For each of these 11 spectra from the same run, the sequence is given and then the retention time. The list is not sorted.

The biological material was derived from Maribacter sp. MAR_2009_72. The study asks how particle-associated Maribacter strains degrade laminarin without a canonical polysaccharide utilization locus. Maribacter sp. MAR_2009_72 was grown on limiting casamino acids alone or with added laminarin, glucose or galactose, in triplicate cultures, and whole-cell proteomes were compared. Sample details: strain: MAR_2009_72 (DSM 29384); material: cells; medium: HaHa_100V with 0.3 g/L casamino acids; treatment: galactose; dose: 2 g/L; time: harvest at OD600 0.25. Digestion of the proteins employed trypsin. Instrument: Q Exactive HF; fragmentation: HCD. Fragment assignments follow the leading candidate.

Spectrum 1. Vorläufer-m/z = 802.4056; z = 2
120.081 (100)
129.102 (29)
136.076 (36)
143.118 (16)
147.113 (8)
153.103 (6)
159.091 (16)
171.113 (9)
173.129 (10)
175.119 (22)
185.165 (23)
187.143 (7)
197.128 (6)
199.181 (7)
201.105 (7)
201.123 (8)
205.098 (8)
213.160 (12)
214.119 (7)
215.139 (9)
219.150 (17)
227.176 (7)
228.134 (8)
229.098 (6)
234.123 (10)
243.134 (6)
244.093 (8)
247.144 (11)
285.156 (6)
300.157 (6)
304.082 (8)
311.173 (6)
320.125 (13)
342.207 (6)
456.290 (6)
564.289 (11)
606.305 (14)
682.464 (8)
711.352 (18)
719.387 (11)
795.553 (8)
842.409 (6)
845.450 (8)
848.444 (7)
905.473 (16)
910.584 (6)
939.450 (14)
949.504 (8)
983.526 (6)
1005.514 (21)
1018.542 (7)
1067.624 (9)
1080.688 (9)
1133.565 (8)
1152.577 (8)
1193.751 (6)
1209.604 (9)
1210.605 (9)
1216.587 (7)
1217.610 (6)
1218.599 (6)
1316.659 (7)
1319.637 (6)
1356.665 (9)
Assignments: y1 = 175.119; y6 = 606.305; y7 = 719.387; y8 = 905.473; y9 = 1018.542; y10 = 1133.565; y11 = 1319.637; b2 = 171.113; b3 = 285.156; b2-H2O = 153.103; b11-H2O = 1209.604; b11-NH3 = 1210.605; a2 = 143.118; imm(W) = 159.091
Rank 1: GLNWDLWLGTAAMR (99%)
Eluted at 87.6 min

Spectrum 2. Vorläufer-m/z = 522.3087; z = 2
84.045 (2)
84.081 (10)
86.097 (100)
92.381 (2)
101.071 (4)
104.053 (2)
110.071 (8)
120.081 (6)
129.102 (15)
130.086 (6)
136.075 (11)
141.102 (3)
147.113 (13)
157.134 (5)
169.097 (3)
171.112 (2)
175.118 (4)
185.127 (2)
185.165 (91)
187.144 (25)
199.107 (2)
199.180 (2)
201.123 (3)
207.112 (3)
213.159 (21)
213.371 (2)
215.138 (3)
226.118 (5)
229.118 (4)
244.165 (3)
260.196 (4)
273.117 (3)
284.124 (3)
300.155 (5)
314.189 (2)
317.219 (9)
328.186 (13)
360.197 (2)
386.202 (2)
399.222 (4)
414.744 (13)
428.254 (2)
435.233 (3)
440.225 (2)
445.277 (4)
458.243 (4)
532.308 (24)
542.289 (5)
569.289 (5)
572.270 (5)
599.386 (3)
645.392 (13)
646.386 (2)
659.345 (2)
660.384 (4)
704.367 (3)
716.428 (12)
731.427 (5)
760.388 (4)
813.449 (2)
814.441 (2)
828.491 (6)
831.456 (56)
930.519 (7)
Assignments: y1 = 147.113; y2 = 260.196; y3 = 317.219; y4 = 445.277; y5 = 532.308; y6 = 645.392; y7 = 716.428; y8 = 831.456; y9 = 930.519; b2 = 213.159; b3 = 328.186; b4 = 399.222; y1-H2O = 129.102; y1-NH3 = 130.086; y4-NH3 = 428.254; y8-H2O = 813.449; a2 = 185.165; internal-AI-CO = 157.134; internal-GL = 171.112; internal-AI = 185.127; internal-IS = 201.123; internal-SQG = 273.117; internal-DAI = 300.155; internal-ISQG = 386.202; imm(Q-NH3) = 84.045; imm(K-NH3) = 84.081; imm(L/I) = 86.097; imm(Q) = 101.071
Rank 1: LVDAISQGLK (99%)
Eluted at 41.1 min

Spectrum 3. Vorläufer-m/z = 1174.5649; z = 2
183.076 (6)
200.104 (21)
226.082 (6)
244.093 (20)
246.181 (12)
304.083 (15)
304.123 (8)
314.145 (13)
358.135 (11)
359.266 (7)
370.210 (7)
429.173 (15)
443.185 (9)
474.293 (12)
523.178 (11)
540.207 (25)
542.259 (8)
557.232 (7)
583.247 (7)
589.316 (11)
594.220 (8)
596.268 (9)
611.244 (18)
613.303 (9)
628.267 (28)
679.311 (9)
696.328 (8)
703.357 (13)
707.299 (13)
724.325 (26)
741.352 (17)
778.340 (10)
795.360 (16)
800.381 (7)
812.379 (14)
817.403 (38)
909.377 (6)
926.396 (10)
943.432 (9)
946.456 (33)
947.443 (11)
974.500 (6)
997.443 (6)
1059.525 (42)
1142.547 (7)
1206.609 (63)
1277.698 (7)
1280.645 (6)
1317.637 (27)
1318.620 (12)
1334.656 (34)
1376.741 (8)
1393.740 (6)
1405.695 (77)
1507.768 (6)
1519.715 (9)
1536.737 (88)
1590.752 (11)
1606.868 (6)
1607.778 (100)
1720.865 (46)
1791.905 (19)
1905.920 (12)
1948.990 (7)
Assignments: y2 = 246.181; y3 = 359.266; y4 = 474.293; y5 = 589.316; y6 = 703.357; y7 = 817.403; y8 = 946.456; y9 = 1059.525; y10 = 1206.609; y11 = 1334.656; y12 = 1405.695; y13 = 1536.737; y14 = 1607.778; y15 = 1720.865; y16 = 1791.905; y17 = 1905.920; b2 = 200.104; b3 = 314.145; b4 = 443.185; b5 = 557.232; b6 = 628.267; b7 = 741.352; b8 = 812.379; b9 = 943.432; y7-NH3 = 800.381; y11-NH3 = 1317.637; y13-NH3 = 1519.715; y14-NH3 = 1590.752; b2-NH3 = 183.076; b5-NH3 = 540.207; b6-NH3 = 611.244; b7-NH3 = 724.325; b8-NH3 = 795.360; b9-NH3 = 926.396; b10-NH3 = 997.443; internal-NE-H2O = 226.082; internal-NE = 244.093; internal-NEN = 358.135; internal-NALA = 370.210; internal-NENA = 429.173
Rank 1: AQNENALAMAQFLENNDDIVK (99%)
Eluted at 70.5 min

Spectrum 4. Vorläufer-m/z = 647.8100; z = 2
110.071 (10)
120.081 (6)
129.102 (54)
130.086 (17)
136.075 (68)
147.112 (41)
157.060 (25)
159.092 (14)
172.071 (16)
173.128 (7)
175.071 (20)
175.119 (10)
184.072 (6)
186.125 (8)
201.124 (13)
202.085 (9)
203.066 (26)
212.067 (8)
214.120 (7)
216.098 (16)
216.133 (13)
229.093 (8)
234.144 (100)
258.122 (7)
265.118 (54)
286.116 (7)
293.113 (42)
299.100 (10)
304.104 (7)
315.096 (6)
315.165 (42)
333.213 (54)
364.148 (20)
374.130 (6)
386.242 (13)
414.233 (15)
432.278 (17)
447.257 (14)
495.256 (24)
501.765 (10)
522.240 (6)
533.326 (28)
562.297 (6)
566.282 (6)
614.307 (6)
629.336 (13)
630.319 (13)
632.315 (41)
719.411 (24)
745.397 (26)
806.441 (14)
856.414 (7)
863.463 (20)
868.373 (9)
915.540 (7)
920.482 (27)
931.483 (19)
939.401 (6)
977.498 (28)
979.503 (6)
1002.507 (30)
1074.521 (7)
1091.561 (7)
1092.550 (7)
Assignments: y1 = 147.112; y4 = 495.256; y5 = 632.315; y6 = 745.397; y7 = 931.483; y8 = 1002.507; y8^2 = 501.765; y9^2 = 566.282; b2 = 293.113; b3 = 364.148; y1-H2O = 129.102; y1-NH3 = 130.086; a2 = 265.118; imm(H) = 110.071; imm(Y) = 136.075; imm(W) = 159.092
Rank 1: YEAWIHGYQK (90%)
Apparently also in the isolation window: SDNGGGSWTVVSK [z=2] - b2 = 203.066; y2 = 234.144; y3 = 333.213; b4 = 374.130; y4 = 432.278; y5 = 533.326; y6 = 719.411; y7 = 806.441; y8 = 863.463; y9 = 920.482; y10 = 977.498
Eluted at 35.9 min

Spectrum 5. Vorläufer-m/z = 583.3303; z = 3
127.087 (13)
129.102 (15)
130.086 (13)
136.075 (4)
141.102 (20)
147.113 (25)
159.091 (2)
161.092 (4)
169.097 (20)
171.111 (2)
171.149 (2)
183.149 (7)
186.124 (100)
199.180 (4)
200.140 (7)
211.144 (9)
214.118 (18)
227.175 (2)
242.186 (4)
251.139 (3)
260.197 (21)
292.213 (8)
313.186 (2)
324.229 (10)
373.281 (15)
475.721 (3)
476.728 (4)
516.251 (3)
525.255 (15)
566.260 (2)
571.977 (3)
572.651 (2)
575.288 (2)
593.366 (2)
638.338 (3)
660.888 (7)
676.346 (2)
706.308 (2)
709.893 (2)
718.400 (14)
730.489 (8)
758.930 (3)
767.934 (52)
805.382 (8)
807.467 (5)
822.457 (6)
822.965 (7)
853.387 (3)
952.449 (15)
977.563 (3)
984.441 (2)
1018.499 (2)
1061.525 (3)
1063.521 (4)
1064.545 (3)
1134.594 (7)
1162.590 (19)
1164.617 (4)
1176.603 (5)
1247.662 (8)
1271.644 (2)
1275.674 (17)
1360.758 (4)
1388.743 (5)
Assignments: y1 = 147.113; y2 = 260.197; y3 = 373.281; y5^2 = 292.213; y6 = 730.489; y11^2 = 660.888; y12^2 = 718.400; y13^2 = 767.934; b2 = 214.118; b3 = 313.186; b9 = 1018.499; y1-H2O = 129.102; y1-NH3 = 130.086; y2-H2O = 242.186; y12-NH3^2 = 709.893; y13-H2O^2 = 758.930; a2 = 186.124; internal-PI-CO = 183.149; internal-IL-CO = 199.180; internal-PI = 211.144; internal-IL = 227.175; internal-PIL = 324.229
Rank 1: NVVDRFGTEFPILIK (99%)
Eluted at 66.4 min

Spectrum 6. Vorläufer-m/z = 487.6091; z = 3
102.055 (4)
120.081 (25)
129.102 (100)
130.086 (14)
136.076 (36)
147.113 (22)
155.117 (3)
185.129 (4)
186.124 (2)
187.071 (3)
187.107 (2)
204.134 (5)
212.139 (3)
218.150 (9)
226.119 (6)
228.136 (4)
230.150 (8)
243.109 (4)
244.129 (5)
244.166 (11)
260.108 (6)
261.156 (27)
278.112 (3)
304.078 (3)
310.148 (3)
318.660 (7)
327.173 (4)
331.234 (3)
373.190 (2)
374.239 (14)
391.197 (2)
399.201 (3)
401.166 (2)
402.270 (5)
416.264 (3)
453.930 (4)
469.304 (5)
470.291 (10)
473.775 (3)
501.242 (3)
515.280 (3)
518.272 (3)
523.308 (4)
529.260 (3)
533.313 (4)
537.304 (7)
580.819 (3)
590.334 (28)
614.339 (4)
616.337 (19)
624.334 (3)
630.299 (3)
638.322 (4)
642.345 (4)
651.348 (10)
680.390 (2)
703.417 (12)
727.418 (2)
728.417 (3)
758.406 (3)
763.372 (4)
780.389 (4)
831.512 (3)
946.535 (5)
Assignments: y1 = 147.113; y2 = 218.150; y3 = 331.234; y4 = 402.270; y5 = 533.313; y6 = 590.334; y7 = 703.417; y8 = 831.512; y8^2 = 416.264; y9 = 946.535; y9^2 = 473.775; y10^2 = 523.308; y11^2 = 580.819; y12^2 = 616.337; y13^2 = 680.390; y13^3 = 453.930; b2 = 230.150; b5 = 515.280; b6 = 630.299; b7 = 758.406; y1-H2O = 129.102; y1-NH3 = 130.086; b2-H2O = 212.139; internal-GMA = 260.108; internal-LGMA = 373.190; internal-ADVD = 401.166
Rank 1: TKADVDKLGMALAK (99%)
Apparently also in the isolation window: FKNQYENYIGGK [z=3] - y2 = 204.134; y3 = 261.156; y4 = 374.239; b4 = 518.272; y5 = 537.304; y6 = 651.348; y7 = 780.389
Eluted at 33.7 min

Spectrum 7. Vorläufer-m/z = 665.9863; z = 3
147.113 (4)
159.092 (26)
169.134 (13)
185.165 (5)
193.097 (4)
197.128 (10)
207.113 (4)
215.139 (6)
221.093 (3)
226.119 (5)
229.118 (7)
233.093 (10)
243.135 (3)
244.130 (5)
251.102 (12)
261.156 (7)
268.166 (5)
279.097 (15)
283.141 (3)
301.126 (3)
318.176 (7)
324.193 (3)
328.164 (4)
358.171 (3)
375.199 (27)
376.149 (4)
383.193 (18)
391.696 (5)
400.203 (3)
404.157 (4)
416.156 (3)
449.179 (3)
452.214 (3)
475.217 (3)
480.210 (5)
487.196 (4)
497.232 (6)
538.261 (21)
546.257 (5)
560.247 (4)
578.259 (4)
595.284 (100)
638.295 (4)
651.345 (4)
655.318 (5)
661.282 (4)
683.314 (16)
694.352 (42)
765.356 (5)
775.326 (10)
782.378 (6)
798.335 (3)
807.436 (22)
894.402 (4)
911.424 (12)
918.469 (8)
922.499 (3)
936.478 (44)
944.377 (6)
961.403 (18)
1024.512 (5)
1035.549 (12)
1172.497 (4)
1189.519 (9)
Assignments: y1 = 147.113; y2 = 261.156; y3 = 318.176; y4 = 375.199; y5 = 538.261; y6 = 595.284; y7 = 694.352; y8 = 807.436; y9 = 936.478; y10 = 1035.549; b2 = 279.097; b3 = 376.149; b4 = 475.217; b5 = 546.257; b6 = 661.282; b7 = 775.326; b8 = 961.403; b10 = 1189.519; y2-NH3 = 244.130; y4-NH3 = 358.171; y6-NH3 = 578.259; y9-H2O = 918.469; b8-NH3 = 944.377; b10-NH3 = 1172.497; a2 = 251.102; internal-PV-CO = 169.134; internal-GY-CO = 193.097; internal-PV = 197.128; internal-EL-CO = 215.139; internal-GY = 221.093; internal-VE = 229.118; internal-EL = 243.135; internal-PVA = 268.166; internal-DPVA = 383.193; internal-DNW = 416.156; internal-ADNW = 487.196; internal-PVADN = 497.232; internal-PVADNW = 683.314; imm(W) = 159.092
Rank 1: YDPVADNWVELVGYGGNK (99%)
Eluted at 75.7 min

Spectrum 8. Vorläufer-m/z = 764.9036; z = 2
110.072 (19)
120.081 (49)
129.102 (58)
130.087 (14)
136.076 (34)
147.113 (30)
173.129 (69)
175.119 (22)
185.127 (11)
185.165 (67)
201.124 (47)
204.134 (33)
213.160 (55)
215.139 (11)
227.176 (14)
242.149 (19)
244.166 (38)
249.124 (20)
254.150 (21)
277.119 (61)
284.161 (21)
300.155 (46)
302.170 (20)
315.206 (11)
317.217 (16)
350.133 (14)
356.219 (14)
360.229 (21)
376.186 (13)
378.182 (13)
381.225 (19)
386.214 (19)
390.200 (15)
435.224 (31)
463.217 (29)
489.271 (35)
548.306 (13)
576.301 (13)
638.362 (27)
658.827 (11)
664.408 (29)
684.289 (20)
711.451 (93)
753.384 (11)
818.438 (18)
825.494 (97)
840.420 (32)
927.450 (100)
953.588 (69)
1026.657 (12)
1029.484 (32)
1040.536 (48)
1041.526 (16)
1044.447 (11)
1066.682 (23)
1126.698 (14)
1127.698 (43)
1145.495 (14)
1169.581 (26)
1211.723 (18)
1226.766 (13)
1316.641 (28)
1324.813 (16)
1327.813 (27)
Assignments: y1 = 147.113; y2 = 244.166; y3 = 381.225; y6 = 638.362; y7 = 753.384; y8 = 840.420; y9 = 927.450; y10 = 1040.536; y11 = 1169.581; y12 = 1316.641; y12^2 = 658.827; b2 = 213.160; b3 = 360.229; b4 = 489.271; y1-H2O = 129.102; y1-NH3 = 130.087; a2 = 185.165; internal-VFE = 376.186; internal-FEI = 390.200; imm(H) = 110.072; imm(F) = 120.081
Rank 1: LVFEISSDGSIHPK (99%)
Eluted at 54.2 min

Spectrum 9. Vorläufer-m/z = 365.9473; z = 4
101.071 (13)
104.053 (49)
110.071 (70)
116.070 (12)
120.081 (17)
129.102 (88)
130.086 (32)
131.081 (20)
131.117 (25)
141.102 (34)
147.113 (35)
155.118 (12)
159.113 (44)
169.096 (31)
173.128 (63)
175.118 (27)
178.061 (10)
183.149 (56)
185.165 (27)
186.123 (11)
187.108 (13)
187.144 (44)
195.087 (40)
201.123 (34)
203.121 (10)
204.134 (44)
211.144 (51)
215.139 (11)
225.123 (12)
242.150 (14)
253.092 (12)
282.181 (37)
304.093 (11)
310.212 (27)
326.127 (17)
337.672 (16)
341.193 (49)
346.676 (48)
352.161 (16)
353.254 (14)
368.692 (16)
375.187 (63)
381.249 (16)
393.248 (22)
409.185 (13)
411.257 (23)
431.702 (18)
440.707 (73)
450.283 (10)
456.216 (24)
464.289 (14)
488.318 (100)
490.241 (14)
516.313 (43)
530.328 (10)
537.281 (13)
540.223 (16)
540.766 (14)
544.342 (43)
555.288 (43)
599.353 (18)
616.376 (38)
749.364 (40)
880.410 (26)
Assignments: y1 = 147.113; y2 = 204.134; y3 = 341.193; y4 = 456.216; y5 = 555.288; y6^2 = 346.676; y7 = 749.364; y7^2 = 375.187; y8 = 880.410; y8^2 = 440.707; y9^2 = 490.241; y10^2 = 540.766; b2 = 169.096; b3 = 282.181; b4 = 381.249; y1-H2O = 129.102; y1-NH3 = 130.086; y2-H2O = 186.123; y2-NH3 = 187.108; y5-H2O = 537.281; y6-H2O^2 = 337.672; y8-H2O^2 = 431.702; b5-H2O = 464.289; a2 = 141.102; a4 = 353.254; internal-VT-CO = 173.128; internal-PI-CO = 183.149; internal-GH = 195.087; internal-VT = 201.123; internal-PI = 211.144; internal-DH = 253.092; internal-PIV = 310.212; internal-MGH = 326.127; internal-HVD = 352.161; internal-GHVD = 409.185; internal-PIVT = 411.257; imm(M) = 104.053; imm(H) = 110.071
Rank 1: APIVTVMGHVDHGK (99%)
Eluted at 29.1 min

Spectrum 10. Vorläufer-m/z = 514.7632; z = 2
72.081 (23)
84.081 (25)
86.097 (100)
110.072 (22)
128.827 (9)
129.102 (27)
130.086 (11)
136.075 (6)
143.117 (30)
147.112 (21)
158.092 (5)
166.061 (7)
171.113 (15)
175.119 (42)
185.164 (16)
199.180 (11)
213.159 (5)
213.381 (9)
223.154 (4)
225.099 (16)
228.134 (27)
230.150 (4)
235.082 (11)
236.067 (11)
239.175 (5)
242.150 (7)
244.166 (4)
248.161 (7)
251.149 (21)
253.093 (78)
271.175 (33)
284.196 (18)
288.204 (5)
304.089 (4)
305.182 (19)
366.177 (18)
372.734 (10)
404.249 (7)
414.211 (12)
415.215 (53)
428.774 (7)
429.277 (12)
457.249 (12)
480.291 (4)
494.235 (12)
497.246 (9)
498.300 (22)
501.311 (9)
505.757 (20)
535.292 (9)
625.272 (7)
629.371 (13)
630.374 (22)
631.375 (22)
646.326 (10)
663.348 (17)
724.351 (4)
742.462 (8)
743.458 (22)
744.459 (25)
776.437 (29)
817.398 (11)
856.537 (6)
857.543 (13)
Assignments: y1 = 147.112; y2 = 248.161; y3 = 305.182; y4 = 404.249; y5 = 535.292; y6 = 663.348; y7 = 776.437; y8^2 = 457.249; b2 = 253.093; b3 = 366.177; b4 = 494.235; b5 = 625.272; b6 = 724.351; y1-H2O = 129.102; y1-NH3 = 130.086; y2-H2O = 230.150; y6-NH3 = 646.326; b2-H2O = 235.082; a2 = 225.099; prec-H2O^2 = 505.757; internal-HL-CO = 223.154; internal-LQ = 242.150; internal-HL = 251.149; imm(V) = 72.081; imm(K-NH3) = 84.081; imm(L/I) = 86.097; imm(H) = 110.072
Rank 1: DHLQMVGTK (99%)
Eluted at 22.9 min

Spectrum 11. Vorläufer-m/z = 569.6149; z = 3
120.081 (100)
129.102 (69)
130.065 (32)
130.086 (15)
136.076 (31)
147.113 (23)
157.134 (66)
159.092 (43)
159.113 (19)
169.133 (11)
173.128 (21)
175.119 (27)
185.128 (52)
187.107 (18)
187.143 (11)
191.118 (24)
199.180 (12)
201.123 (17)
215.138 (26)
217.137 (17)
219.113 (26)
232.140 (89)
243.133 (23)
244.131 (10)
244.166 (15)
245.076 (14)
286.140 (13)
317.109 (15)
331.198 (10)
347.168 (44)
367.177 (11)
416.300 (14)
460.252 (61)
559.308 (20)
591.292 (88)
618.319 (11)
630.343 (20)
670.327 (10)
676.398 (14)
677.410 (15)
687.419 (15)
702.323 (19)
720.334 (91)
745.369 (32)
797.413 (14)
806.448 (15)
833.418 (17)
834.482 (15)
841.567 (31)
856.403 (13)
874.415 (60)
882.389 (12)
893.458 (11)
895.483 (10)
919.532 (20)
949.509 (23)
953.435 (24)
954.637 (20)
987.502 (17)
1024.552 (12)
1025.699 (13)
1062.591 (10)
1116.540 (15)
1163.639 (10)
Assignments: y1 = 175.119; y2 = 232.140; y3 = 347.168; y4 = 460.252; y5 = 591.292; y6 = 720.334; y7 = 833.418; b2 = 244.131; b5 = 559.308; b6 = 630.343; b7 = 745.369; b8 = 874.415; b9 = 987.502; b10 = 1116.540; y6-H2O = 702.323; b8-H2O = 856.403; internal-LDG = 286.140
Rank 1: KDTTLADELEMLDGR (99%)
Eluted at 66.2 min